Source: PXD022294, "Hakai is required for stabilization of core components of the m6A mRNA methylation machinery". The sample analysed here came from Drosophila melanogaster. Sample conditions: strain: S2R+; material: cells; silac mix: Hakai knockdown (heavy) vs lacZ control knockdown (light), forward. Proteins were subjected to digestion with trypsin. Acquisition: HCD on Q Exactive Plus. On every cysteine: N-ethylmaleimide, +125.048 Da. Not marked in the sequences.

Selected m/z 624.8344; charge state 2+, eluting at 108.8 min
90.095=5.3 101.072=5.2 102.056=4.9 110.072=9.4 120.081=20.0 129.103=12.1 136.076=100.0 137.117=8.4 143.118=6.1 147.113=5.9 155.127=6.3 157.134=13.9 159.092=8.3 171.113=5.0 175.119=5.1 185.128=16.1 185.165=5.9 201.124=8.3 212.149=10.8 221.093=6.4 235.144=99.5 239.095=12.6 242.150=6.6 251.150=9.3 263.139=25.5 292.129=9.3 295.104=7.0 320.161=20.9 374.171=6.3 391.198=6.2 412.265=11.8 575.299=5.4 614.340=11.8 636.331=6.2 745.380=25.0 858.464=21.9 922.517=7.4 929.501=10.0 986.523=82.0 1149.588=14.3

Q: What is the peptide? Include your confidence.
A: {"VYGALMW(+15.99)SLGK(+8.01)": "90%", "VYGALM(+15.99)WSLGK(+8.01)": "5%"}
Too few site-determining ions to place the modification firmly.

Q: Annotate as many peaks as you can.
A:
| m/z | ion |
|---|---|
| 136.076 | imm Y |
| 137.117 | y1-H2O |
| 143.118 | LG-CO internal |
| 155.127 | y1 |
| 157.134 | AL-CO internal |
| 159.092 | imm W |
| 171.113 | LG internal |
| 185.128 | AL internal |
| 201.124 | SL internal |
| 212.149 | y2 |
| 221.093 | YG internal |
| 235.144 | a2 |
| 242.150 | GAL internal |
| 263.139 | b2 |
| 292.129 | YGA internal |
| 320.161 | b3 |
| 391.198 | b4 |
| 412.265 | y4 |
| 575.299 | y10^2+ |
| 614.340 | y5 |
| 745.380 | y6 |
| 858.464 | y7 |
| 929.501 | y8 |
| 986.523 | y9 |
| 1149.588 | y10 |

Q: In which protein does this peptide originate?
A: AT21416p (Past1, Q8T8W3), residues 235 to 245.

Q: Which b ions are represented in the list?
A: b2, b3 and b4.

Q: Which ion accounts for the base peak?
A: m/z 136.076, ion imm Y, the immonium ion of tyrosine.